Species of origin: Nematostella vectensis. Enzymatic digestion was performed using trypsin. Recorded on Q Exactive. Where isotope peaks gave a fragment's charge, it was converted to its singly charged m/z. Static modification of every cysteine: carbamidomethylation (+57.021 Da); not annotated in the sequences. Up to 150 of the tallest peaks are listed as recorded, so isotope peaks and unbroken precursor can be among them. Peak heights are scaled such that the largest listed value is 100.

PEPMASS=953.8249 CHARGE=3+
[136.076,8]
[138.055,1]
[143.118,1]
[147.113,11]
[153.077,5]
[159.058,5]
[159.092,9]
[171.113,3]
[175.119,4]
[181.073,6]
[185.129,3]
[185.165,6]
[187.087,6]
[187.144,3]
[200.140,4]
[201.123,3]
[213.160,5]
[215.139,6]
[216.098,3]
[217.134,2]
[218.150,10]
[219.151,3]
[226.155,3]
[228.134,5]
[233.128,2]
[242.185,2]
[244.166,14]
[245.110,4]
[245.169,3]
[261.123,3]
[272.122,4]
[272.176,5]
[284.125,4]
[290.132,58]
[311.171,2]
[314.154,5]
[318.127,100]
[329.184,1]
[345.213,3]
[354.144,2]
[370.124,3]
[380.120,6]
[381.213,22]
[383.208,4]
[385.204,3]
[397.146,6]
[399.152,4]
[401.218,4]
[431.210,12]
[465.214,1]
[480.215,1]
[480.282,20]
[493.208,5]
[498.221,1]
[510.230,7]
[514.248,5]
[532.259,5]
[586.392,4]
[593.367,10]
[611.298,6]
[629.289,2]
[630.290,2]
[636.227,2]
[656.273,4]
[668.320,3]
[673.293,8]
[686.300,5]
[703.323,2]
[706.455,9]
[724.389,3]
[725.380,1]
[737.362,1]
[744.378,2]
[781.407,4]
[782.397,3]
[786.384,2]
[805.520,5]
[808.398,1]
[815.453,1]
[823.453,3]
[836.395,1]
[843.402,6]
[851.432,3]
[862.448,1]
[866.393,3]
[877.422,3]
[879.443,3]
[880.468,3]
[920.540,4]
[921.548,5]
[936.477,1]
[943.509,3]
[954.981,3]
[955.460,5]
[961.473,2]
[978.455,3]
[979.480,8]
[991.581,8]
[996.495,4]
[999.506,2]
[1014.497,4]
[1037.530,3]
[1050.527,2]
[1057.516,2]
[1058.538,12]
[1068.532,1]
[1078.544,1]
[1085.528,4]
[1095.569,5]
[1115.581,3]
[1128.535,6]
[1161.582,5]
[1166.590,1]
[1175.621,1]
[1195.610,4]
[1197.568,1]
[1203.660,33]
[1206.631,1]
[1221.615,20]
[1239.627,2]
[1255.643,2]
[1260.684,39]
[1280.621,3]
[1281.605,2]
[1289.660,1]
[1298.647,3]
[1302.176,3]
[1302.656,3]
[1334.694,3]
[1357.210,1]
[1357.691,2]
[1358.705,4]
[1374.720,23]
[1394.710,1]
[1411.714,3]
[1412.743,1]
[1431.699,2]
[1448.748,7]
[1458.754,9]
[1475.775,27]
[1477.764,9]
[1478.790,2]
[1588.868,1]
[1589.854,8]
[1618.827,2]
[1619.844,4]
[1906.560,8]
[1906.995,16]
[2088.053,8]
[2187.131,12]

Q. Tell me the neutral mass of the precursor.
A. 2858.453 Da, obtained as 3 × (m/z − 1.00728).

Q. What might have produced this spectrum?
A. [Carbamyl]-HTDLYLGVDALGLNIYDQNDKLTPK, probability 0.90

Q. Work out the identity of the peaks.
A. y10 1221.615, y2 244.166, y9 1058.538, y20 2187.131, y1 147.113, immonium Y 136.076, b5 673.293, y12 1448.748, b4 510.230, b3 397.146, b10 1128.535, b1 181.073, b7 843.402, y10 2+ 611.298, a1 153.077, b18-NH3 2+ 1014.497, internal-GVD 272.122, y14 iso1 1619.844, y13 2+ 781.407, y5 586.392, y3 345.213, b12-H2O 1280.621, y8 943.509, y11 1334.694, y2 iso1 245.169, y19 2+ 1037.530, b13 1411.714, y2-H2O 226.155, b12 1298.647, y14 1618.827, b6 786.384, y12-NH3 1431.699, y21 2+ 1175.621, y23 2+ 1289.660, y7 815.453, y21-H2O 2+ 1166.590